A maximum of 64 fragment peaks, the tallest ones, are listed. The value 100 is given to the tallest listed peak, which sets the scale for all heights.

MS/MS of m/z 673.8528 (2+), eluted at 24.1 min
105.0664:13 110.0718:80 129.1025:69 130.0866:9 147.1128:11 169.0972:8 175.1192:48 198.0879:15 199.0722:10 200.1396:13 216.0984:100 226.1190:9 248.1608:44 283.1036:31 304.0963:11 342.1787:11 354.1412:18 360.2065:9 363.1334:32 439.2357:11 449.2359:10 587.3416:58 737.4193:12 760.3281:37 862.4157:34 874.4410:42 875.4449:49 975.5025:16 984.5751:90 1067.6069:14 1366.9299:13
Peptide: SQM[+15.9949]PTAKPLETK
Certainty: 90%
Modifications: oxidation on M3 | Chemical formula: C57H99N15O20S | Monoisotopic mass: 1345.6912 Da | Mass error: -0.1 ppm | Share of listed intensity explained: 49% | Bond coverage: 5 of 11 | From protein: Transcription initiation factor TFIID subunit 3 (TAF3, Q5VWG9) | Residues: 255-266 | Precursor neutral mass: 1345.691 Da
Labelled peaks: y1 (147.1128), y2 (248.1608), y5 (587.3416), y9 (984.5751), b2 (216.0984), b3 (363.1334), y1-H2O (129.1025), y1-NH3 (130.0866), y10-CH4SO (1067.6069), b2-H2O (198.0879), b2-NH3 (199.0722)

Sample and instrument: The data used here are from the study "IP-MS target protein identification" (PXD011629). Enzymatic digestion was performed using trypsin. These are HCD spectra.